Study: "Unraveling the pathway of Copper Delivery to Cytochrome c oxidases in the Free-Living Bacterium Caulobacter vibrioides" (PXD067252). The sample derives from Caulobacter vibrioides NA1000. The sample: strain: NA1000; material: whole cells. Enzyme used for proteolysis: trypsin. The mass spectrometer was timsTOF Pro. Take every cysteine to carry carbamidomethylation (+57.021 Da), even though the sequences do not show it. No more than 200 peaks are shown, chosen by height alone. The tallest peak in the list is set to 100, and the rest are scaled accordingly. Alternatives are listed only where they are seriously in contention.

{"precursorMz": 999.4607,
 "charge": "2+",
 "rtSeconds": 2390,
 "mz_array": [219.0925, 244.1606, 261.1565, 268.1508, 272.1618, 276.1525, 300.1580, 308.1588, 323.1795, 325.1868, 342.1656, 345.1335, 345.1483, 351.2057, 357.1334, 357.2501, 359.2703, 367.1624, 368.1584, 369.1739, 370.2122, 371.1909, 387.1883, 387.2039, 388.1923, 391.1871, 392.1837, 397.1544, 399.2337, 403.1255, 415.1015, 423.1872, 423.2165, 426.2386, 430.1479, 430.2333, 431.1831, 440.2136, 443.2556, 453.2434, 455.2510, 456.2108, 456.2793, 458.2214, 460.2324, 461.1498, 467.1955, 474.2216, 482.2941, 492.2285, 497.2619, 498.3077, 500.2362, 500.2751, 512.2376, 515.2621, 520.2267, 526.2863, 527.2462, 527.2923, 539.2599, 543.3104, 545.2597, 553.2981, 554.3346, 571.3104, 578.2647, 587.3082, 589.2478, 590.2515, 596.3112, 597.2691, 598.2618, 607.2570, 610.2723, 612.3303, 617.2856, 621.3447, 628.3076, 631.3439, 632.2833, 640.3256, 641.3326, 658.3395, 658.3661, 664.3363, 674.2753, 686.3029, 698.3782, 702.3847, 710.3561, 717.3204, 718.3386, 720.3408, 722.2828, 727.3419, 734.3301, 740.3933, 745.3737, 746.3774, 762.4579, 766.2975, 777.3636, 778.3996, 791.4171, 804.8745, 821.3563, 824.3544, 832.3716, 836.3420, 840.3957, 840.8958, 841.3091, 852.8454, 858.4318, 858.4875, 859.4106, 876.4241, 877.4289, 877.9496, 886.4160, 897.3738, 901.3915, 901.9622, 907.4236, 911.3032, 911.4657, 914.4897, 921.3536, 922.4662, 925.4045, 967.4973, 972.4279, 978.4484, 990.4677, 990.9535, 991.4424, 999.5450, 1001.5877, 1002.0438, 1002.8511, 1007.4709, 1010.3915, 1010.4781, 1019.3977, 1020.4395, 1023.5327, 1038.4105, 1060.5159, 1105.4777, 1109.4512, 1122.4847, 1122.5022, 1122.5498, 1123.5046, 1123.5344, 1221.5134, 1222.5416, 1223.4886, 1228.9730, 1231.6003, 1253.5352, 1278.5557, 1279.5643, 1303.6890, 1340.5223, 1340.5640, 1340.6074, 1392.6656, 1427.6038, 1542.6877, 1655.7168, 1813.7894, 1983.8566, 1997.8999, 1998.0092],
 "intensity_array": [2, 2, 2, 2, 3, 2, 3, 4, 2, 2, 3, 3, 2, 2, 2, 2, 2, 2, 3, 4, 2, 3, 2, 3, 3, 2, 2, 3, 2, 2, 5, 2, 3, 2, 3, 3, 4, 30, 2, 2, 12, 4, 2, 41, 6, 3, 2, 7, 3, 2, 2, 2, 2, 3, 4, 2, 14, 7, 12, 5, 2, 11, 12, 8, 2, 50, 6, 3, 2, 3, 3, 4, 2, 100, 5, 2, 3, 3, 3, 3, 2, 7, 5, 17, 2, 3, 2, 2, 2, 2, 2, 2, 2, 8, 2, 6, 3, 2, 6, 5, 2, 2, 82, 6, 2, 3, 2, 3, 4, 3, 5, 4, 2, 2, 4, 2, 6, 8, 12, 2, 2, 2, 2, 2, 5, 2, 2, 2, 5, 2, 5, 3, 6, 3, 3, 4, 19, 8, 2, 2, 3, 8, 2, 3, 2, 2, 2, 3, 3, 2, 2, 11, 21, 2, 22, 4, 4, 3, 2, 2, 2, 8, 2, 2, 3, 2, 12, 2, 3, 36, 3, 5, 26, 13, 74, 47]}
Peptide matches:
1. AISADLSSMDMVGLSEDEK (0.99)
Modifications: none; Elemental formula: C81H136N20O34S2; Precursor mass error: +5.0 ppm; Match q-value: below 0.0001; Species: Caulobacter vibrioides
Peak annotations: 276.1525 (y2 +EK), 391.1871 (y3 +D), 520.2267 (y4 +E), 607.2570 (y5 +S), 720.3408 (y6 +L), 777.3636 (y7 +G), 1007.4709 (y9 +MV), 1122.5022 (y10 +D), 1253.5352 (y11 +M), 1340.5640 (y12 +S), 1427.6038 (y13 +S), 1655.7168 (y15 +DL), 1813.7894 (y17 +SA), 272.1618 (b3 +AIS), 458.2214 (b5 +AD), 571.3104 (b6 +L), 658.3395 (b7 +S), 745.3737 (b8 +S), 876.4241 (b9 +M), 991.4424 (b10 +D), 1122.4847 (b11 +M), 1278.5557 (b13 +VG), 589.2478 (y5-H2O), 858.4318 (y8-H2O), 859.4106 (y8-NH3), 1105.4777 (y10-NH3), 325.1868 (b4-H2O), 440.2136 (b5-H2O), 553.2981 (b6-H2O), 640.3256 (b7-H2O), 430.2333 (a5), 543.3104 (a6), 990.9535 (p-NH3²⁺), 1997.8999 (p), 300.1580 (internal ADL), 387.1883 (internal ISAD), 461.1498 (internal SEDE), 641.3326 (b7-H2O iso1), 746.3774 (b8 iso1), 1123.5046 (y10 iso1), 1279.5643 (b13 iso1)